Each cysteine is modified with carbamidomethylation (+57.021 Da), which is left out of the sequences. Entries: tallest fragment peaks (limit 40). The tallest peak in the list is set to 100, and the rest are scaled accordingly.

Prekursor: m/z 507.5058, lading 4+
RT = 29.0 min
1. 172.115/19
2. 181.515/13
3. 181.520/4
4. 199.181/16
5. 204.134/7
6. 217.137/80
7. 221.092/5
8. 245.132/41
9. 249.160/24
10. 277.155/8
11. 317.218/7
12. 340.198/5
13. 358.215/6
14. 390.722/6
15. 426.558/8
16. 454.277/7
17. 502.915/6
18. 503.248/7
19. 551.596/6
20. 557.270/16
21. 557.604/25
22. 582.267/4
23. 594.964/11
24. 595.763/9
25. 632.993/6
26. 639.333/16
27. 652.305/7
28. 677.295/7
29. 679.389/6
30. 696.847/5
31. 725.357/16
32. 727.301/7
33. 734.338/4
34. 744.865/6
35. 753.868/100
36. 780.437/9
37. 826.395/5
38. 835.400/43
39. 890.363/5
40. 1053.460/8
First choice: MLIYGGDERPDTPQHIGK (0.99)
Theoretical neutral mass: 2025.9942 Da; Error: -0.1 ppm; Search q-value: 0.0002; Species: Chlamydomonas reinhardtii
Fragment matches: 204.13 is y2, 217.14 is a2, 221.09 is int(YG), 245.13 is b2, 249.16 is int(IY-28), 277.16 is int(IY), 317.22 is y3, 340.20 is y6^2, 358.22 is b3, 390.72 is y7^2, 426.56 is y11^3, 454.28 is y4, 502.92 is y14^3, 503.25 is p-17^4, 557.27 is y15^3, 557.60 is y15^3 13C, 594.96 is y16^3, 639.33 is y11^2, 679.39 is y6, 696.85 is y12^2, 725.36 is y13^2, 744.87 is y14-18^2, 753.87 is y14^2, 780.44 is y7, 826.40 is y15-18^2, 835.40 is y15^2

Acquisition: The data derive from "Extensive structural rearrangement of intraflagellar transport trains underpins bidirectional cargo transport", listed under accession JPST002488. The sample under study is from Chlamydomonas reinhardtii. Sample conditions: strain: CC-4422 (dhc1b-3, mt+); genotype: dhc1b-3 temperature-sensitive dynein-2 heavy chain mutant; material: cilia; treatment: 34 °C for 10 hours, in situ DSSO cross-linking; medium: Tris-acetate-phosphate (TAP); extract: DSSO cross-linked peptides, size exclusion chromatography fraction; fraction: SEC C4. Enzymatic digestion was performed using trypsin. Spectra were acquired on Orbitrap Eclipse.